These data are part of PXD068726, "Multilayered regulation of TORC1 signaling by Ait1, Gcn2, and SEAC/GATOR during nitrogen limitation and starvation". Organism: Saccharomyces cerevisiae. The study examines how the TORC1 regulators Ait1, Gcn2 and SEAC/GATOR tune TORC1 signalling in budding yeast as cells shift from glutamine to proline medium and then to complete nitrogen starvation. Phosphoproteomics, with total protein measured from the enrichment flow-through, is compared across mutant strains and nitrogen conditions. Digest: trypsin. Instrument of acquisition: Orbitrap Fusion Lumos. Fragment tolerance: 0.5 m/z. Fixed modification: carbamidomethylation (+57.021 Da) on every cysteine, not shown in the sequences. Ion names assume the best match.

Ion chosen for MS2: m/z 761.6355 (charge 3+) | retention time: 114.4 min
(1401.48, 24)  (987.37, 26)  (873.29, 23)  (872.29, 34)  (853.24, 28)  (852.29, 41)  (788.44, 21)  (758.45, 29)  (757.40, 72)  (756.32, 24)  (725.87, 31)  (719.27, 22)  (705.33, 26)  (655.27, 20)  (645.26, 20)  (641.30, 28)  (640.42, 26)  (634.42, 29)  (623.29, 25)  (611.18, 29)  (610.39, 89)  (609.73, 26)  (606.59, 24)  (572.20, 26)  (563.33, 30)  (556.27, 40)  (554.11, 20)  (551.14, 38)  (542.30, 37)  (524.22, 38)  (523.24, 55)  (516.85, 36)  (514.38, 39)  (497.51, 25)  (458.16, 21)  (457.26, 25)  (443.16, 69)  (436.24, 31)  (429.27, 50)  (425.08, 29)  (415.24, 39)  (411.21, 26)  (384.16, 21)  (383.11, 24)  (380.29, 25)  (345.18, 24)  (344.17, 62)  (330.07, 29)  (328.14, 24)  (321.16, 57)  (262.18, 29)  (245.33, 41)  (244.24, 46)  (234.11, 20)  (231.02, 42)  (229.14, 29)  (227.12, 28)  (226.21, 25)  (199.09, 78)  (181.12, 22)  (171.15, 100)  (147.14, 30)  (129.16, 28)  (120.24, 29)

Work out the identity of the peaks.
y1: 147.14
y2: 234.11
y3: 321.16
y4: 436.24
y5: 523.24
y5++: 262.18
y6: 610.39
y7: 757.40
y8: 872.29
y9: 987.37
b2: 199.09
b4: 429.27
b5: 542.30
b6: 655.27
y1-H2O: 129.16
y13-H3PO4: 1401.48
b2-H2O: 181.12
b4-H2O: 411.21
b14-H3PO4++: 788.44
a2: 171.15
immonium F: 120.24
y7 isotope: 758.45
y8 isotope: 873.29

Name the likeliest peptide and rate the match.
VVDDLIEDS[Phospho]DDDDFSSDSSK, probability 99%

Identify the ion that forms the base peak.
Assignment for m/z 171.15: a2, i.e. the first 2 residues (VV), charge 1+, minus CO.

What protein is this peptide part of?
Fe-S cluster assembly protein DRE2 (DRE2, P36152), residues 198 to 217.

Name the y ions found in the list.
y1, y2, y3, y4, y5, y6, y7, y8 and y9.

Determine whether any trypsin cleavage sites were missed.
No.